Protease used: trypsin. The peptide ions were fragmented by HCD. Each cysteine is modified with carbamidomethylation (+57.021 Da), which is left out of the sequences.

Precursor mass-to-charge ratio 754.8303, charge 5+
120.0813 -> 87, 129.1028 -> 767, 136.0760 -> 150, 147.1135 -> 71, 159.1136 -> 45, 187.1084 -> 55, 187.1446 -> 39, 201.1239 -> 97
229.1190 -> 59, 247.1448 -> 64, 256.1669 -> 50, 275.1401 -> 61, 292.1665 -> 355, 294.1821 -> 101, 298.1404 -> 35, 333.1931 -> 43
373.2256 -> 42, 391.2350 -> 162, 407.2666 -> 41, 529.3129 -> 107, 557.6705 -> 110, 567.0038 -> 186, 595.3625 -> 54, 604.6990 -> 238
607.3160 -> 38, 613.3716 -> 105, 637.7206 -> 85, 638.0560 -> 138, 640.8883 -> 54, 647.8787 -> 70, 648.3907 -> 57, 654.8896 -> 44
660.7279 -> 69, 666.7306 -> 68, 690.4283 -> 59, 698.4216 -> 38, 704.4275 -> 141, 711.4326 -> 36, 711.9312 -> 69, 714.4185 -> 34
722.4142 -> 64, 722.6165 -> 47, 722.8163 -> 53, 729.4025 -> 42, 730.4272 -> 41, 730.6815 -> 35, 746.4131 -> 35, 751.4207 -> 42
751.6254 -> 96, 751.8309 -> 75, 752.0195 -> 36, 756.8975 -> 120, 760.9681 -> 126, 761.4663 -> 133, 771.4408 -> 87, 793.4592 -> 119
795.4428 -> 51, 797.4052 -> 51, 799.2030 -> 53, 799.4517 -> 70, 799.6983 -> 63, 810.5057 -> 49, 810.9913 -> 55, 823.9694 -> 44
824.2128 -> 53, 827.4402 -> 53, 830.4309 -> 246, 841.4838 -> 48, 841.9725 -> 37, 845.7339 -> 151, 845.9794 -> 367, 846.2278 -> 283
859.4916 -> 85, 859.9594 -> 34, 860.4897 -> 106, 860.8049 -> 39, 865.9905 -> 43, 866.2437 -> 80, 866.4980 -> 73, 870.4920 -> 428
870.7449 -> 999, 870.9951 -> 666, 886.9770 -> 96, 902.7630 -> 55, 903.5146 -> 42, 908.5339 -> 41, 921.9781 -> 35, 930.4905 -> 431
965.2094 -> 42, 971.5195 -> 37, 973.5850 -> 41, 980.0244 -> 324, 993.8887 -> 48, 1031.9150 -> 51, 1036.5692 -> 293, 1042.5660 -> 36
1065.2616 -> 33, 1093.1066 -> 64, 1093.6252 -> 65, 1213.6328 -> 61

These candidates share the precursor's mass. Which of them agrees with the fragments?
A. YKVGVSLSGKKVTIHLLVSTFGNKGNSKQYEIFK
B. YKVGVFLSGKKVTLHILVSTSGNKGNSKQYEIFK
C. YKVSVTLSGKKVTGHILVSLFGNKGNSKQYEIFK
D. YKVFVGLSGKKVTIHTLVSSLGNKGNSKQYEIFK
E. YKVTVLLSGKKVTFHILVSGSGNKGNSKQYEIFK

C (YKVSVTLSGKKVTGHILVSLFGNKGNSKQYEIFK). A count of matched b and y ions gives 12 for A, 12 for B, 25 for C, 12 for D and 13 for E.

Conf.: high
Peak identities: y1 = 147.1135, y2 = 294.1821, y3 = 407.2666, y6 = 827.4402, y8 = 1042.5660, y10 = 1213.6328, y10++ = 607.3160, y13++ = 756.8975, y14++ = 830.4309, y15++ = 886.9770, y16++ = 930.4905, y17++ = 980.0244, y18++ = 1036.5692, y19++ = 1093.1066, y27+++ = 993.8887, y29+++ = 1065.2616, b2 = 292.1665, b3 = 391.2350, b15++ = 793.4592, b15+++ = 529.3129, b16+++ = 567.0038, b17+++ = 604.6990, b18+++ = 637.7206, b19+++ = 666.7306, b20+++ = 704.4275, y1-H2O = 129.1028, y16-NH3++ = 921.9781, y17-NH3++ = 971.5195, b2-NH3 = 275.1401, b3-H2O = 373.2256, b8-H2O = 860.4897, b16-NH3++ = 841.4838, prec-NH3^5 = 751.4207, imm F = 120.0813, imm Y = 136.0760, b18+++ 13C = 638.0560, prec-NH3^5 13C = 751.6254, prec-NH3^5 13C2 = 751.8309